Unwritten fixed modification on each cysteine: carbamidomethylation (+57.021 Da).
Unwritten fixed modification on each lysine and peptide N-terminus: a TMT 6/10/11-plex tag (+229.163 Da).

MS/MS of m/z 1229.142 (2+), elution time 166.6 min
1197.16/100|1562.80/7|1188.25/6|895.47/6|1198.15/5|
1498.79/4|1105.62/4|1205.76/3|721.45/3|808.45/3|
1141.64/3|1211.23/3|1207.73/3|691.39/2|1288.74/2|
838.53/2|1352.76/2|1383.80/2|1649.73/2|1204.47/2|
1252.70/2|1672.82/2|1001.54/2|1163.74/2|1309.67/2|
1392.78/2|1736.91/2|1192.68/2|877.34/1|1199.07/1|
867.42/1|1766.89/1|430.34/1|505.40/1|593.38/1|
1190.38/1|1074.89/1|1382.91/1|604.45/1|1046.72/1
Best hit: SIYQSSPLFGM[+15.9949]YFSVEK [99%]
Mods: oxidation on M11
Chemical formula: C109[13C]8H175N21[15N]2O32S
Intensity explained: 24%
Bond coverage: 13 of 16
Protein match: Mitochondrial amidoxime reducing component 2 (Mtarc2, Q922Q1)
Species: Mus musculus
Precursor neutral mass: 2456.269 Da
Order not shown by the fragments: S1-I2, P7-L8, E16-K17
Peaks accounted for:
mz,ion
430.34,b2
505.40,y2
593.38,b3
604.45,y3
691.39,y4
721.45,b4
808.45,b5
838.53,y5
895.47,b6
1001.54,y6
1105.62,b8
1205.76,y8
1252.70,b9
1309.67,b10
1352.76,y9
1562.80,y11
1649.73,y12
1766.89,b13

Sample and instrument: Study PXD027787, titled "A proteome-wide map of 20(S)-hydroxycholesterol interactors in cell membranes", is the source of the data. In terms of species, the sample is from Mus musculus. Conditions of this sample: strain: NIH3T3; material: cell lysate; extract: biotinylated 20(S)-hydroxycholesterol probe pulldown; method: TMT6plex labelling, real-time search. The proteins had been digested by trypsin. Fragmentation technique: CID. Low-resolution MS/MS; allow 0.5 m/z on fragment masses.